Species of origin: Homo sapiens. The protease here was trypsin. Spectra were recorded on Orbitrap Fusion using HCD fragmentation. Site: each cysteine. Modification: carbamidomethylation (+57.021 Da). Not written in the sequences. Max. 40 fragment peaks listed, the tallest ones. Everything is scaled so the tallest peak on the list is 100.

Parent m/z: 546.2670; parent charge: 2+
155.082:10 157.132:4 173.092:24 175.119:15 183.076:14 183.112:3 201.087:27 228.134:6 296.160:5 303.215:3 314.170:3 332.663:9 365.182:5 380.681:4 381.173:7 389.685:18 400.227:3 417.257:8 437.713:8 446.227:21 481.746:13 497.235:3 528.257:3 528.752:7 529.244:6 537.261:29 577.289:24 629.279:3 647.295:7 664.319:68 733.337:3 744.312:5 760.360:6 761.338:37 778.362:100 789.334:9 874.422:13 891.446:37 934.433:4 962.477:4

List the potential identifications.
EALNSCNKR
How sure: 99%

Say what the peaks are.
| m/z | ion |
|---|---|
| 175.12 | y1 |
| 303.22 | y2 |
| 417.26 | y3 |
| 577.29 | y4 |
| 664.32 | y5 |
| 332.66 | y5^2 |
| 778.36 | y6 |
| 389.69 | y6^2 |
| 891.45 | y7 |
| 446.23 | y7^2 |
| 962.48 | y8 |
| 481.75 | y8^2 |
| 201.09 | b2 |
| 314.17 | b3 |
| 400.23 | y3-NH3 |
| 647.30 | y5-NH3 |
| 761.34 | y6-NH3 |
| 380.68 | y6-H2O^2 |
| 381.17 | y6-NH3^2 |
| 874.42 | y7-NH3 |
| 437.71 | y7-NH3^2 |
| 183.08 | b2-H2O |
| 296.16 | b3-H2O |
| 497.24 | b5-H2O |
| 173.09 | a2 |
| 537.26 | p-H2O^2 |
| 228.13 | internal-LN |

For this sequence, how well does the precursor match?
+0.5 ppm, based on a calculated m/z of 546.2667.

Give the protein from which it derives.
Nucleolin (NCL, P19338), residues 538 to 546.

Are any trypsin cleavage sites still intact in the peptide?
The peptide has 1, after K8.